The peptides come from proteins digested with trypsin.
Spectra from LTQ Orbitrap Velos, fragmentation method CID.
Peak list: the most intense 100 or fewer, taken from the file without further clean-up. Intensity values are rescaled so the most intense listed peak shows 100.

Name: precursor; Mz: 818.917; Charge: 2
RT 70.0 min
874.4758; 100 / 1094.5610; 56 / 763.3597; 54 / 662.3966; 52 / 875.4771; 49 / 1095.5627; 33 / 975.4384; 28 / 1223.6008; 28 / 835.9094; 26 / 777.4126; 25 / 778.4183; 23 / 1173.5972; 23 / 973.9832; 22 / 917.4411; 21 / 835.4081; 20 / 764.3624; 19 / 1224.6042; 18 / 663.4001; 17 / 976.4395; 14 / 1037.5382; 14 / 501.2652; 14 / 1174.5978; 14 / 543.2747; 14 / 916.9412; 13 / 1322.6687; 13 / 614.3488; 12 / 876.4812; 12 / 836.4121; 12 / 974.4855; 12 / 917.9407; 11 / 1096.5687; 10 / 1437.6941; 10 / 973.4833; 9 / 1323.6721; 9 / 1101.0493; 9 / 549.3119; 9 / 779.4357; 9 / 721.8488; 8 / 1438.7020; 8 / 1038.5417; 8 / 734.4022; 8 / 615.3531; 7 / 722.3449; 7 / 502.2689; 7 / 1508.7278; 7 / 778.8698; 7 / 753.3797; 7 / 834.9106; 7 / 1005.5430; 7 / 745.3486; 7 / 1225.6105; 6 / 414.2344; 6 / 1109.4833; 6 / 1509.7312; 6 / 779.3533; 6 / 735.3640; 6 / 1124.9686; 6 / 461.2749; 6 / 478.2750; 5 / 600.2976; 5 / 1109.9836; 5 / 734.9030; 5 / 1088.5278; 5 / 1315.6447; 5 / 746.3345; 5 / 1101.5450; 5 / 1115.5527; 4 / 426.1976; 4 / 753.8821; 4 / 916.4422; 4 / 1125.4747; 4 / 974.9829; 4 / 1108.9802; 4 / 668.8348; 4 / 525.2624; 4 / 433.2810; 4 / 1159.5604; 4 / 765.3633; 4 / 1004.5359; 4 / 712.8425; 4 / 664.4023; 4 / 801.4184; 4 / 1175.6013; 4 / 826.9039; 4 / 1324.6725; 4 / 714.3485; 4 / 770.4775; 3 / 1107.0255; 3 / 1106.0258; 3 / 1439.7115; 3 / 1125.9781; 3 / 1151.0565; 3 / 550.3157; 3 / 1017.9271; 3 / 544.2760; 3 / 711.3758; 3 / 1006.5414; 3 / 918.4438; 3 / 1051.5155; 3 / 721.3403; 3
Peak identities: 414.2344 -> b4; 478.2750 -> y4; 525.2624 -> b5-H2O; 543.2747 -> b5; 544.2760 -> b5 iso1; 549.3119 -> y5; 550.3157 -> y5 iso1; 600.2976 -> b6; 662.3966 -> y6; 663.4001 -> y6 iso1; 664.4023 -> y6 iso2; 735.3640 -> a7; 745.3486 -> b7-H2O; 746.3345 -> b7-NH3; 763.3597 -> b7; 764.3624 -> b7 iso1; 765.3633 -> b7 iso2; 874.4758 -> y8; 875.4771 -> y8 iso1; 876.4812 -> y8 iso2; 975.4384 -> b9; 976.4395 -> b9 iso1; 1037.5382 -> y9; 1038.5417 -> y9 iso1; 1088.5278 -> b10; 1094.5610 -> y10; 1095.5627 -> y10 iso1; 1096.5687 -> y10 iso2; 1159.5604 -> b11; 1223.6008 -> y11; 1224.6042 -> y11 iso1; 1225.6105 -> y11 iso2; 1315.6447 -> b13; 1322.6687 -> y12; 1323.6721 -> y12 iso1; 1324.6725 -> y12 iso2; 1437.6941 -> y13; 1438.7020 -> y13 iso1; 1439.7115 -> y13 iso2; 1508.7278 -> y14; 1509.7312 -> y14 iso1
Rank 1: KADVEGYPDIAGVFR
Conf.: very strong, 99%
Modified residues: none; Molecular formula: C74H113N19O23; Theoretical neutral mass: 1635.8257 Da; Cleavages seen: 11 of 14